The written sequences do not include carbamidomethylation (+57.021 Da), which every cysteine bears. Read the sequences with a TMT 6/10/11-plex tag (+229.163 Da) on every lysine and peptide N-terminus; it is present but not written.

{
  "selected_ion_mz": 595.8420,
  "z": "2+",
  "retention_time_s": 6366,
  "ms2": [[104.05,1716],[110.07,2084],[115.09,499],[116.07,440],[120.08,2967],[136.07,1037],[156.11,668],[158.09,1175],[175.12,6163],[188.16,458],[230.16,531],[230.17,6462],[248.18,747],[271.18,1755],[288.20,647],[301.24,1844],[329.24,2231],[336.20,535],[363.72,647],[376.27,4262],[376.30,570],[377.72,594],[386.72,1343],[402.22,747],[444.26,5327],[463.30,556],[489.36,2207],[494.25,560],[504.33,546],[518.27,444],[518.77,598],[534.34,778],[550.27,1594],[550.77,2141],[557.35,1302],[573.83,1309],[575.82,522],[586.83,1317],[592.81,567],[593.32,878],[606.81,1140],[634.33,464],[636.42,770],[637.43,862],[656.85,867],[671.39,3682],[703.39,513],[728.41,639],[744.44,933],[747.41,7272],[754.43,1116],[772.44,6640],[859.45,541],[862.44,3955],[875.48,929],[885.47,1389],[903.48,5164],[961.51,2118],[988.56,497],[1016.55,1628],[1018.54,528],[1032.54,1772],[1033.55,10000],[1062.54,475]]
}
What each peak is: 175.12 [y1 +R]; 288.20 [y2 +L]; 634.33 [y5 +NTM]; 747.41 [y6 +L]; 862.44 [y7 +D]; 329.24 [b1 +V]; 444.26 [b2 +D]; 557.35 [b3 +L]; 671.39 [b4 +N]; 772.44 [b5 +T]; 903.48 [b6 +M]; 158.09 [y1-17]; 271.18 [y2-17]; 402.22 [y3-17]; 754.43 [b5-18]; 885.47 [b6-18]; 301.24 [a1]; 744.44 [a5]; 875.48 [a6]; 586.83 [precursor-18^2]; 104.05 [imm M]; 230.17 [cleaved tag]
Interpretation: VDLNTMLR, 99%
Molecular formula: C48[13C]4H92N13[15N]O15S
Explained intensity: 54%
Bond coverage: 7 of 7
Precursor neutral mass: 1189.669 Da
Order not fixed by the main ion series: none

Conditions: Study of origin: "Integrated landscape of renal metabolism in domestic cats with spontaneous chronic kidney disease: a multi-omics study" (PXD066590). Sample species: Felis catus. Conditions of this sample: material: kidney cortex. Protease: trypsin. Instrument | Orbitrap Fusion Lumos.